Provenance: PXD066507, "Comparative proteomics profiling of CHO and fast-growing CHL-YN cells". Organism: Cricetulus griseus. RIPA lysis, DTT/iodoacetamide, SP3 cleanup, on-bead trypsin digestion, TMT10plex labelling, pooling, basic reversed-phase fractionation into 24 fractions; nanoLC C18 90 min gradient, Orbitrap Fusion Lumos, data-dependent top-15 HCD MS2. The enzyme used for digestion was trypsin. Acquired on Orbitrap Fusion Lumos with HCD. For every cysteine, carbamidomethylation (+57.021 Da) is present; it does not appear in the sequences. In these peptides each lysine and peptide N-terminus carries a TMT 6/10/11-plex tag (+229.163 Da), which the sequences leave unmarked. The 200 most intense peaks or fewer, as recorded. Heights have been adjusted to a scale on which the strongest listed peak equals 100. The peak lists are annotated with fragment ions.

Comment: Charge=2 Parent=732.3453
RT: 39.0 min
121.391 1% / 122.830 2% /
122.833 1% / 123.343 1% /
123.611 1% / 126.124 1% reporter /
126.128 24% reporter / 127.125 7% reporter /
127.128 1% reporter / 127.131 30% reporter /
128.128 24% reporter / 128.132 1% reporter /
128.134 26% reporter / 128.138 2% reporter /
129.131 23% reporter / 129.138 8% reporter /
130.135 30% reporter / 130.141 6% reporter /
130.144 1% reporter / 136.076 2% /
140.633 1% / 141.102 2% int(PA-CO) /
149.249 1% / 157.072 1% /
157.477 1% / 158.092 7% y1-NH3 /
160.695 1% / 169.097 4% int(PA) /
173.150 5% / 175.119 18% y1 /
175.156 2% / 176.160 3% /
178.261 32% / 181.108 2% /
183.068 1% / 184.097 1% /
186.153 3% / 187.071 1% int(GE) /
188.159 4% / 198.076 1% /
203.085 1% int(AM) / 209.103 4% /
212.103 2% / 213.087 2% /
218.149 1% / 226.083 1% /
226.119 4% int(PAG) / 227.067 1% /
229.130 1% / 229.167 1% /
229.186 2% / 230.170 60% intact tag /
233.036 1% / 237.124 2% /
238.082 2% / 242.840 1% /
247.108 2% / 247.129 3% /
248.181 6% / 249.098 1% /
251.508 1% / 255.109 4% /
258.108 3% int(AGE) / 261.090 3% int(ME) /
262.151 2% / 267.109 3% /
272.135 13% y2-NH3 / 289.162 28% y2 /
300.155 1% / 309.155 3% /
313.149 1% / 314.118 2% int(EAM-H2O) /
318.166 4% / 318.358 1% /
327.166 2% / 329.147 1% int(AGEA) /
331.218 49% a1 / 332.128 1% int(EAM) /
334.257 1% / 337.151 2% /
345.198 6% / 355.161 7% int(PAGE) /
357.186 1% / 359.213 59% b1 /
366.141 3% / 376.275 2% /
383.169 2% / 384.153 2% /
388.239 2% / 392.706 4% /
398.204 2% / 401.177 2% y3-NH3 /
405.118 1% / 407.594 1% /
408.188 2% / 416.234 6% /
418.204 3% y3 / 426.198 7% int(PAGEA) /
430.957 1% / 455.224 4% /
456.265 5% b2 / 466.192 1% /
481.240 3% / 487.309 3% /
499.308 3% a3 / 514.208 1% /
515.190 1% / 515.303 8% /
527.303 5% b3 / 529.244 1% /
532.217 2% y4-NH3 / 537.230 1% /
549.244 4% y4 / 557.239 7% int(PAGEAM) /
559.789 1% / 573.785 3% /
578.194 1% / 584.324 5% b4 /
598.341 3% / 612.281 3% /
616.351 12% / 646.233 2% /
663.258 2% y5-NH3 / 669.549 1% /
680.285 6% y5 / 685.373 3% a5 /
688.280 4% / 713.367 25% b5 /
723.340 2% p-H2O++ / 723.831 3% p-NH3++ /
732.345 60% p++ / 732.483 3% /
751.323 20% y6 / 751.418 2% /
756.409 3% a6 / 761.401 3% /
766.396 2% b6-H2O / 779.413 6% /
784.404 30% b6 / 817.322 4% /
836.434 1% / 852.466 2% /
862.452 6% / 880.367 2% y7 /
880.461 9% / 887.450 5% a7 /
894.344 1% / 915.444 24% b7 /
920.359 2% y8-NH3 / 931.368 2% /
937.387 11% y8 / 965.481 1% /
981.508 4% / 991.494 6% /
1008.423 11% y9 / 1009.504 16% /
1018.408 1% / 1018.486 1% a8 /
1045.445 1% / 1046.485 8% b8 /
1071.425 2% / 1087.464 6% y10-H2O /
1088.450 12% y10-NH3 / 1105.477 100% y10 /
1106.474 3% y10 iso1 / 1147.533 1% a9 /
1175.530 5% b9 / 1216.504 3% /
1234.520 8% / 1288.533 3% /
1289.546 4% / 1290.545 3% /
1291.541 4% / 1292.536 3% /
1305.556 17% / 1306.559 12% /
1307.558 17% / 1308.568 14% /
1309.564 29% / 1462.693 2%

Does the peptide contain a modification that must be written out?
The answer is no.

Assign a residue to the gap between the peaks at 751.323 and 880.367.
The gap amounts to 129.044; the matching residue is glutamate (E) at residue mass 129.043.

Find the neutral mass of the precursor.
1462.676 Da, which is the difference m/z − 1.00728 multiplied by 2.

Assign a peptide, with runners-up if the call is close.
EPAGEAMMENR
Est. probability: 0.99

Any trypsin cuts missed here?
No site was missed.

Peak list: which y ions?
y1, y2, y3, y4, y5, y6, y7, y8, y9 and y10.

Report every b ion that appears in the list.
b1, b2, b3, b4, b5, b6, b7, b8 and b9.